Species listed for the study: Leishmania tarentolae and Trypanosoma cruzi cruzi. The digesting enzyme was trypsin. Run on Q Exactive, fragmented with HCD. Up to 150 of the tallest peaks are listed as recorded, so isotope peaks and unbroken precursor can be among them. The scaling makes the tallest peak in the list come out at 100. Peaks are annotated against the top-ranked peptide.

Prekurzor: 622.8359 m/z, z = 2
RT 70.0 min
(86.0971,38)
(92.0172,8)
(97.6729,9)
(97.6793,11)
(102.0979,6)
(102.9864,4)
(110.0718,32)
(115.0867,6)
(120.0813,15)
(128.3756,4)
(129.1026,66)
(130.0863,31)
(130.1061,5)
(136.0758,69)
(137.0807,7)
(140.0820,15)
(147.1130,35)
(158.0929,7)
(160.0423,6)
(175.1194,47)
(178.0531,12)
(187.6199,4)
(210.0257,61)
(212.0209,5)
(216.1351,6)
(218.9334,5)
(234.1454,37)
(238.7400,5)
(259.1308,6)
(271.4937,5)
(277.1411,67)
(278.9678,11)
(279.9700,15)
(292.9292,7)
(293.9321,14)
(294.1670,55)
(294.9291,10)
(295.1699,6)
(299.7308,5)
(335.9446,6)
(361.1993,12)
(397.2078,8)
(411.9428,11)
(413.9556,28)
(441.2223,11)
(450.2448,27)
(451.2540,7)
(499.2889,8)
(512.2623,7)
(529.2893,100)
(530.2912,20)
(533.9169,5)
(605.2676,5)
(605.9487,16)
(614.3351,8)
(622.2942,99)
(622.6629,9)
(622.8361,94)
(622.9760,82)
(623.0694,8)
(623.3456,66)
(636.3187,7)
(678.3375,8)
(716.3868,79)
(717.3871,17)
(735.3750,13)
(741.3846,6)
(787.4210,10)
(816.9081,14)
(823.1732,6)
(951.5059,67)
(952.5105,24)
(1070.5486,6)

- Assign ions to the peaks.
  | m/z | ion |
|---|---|
| 175.12 | y1 |
| 361.20 | y2 |
| 529.29 | y4 |
| 951.51 | y8 |
| 294.17 | b2 |
| 716.39 | b6 |
| 787.42 | b7 |
| 1070.55 | b9 |
| 158.09 | y1-17 |
| 441.22 | y3-17 |
| 512.26 | y4-17 |
| 277.14 | b2-17 |
| 622.84 | parent^2 |
| 397.21 | int(LPDA) |
| 86.10 | imm(L/I) |
| 110.07 | imm(H) |
| 295.17 | b2 13C |
| 530.29 | y4 13C |
| 717.39 | b6 13C |
| 952.51 | y8 13C |

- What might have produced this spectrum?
  HRPLPDAPWR, very high, 99%

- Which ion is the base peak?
  The ion y4 gives the peak at m/z 529.2893; it corresponds to the last 4 residues (APWR), charge 1+.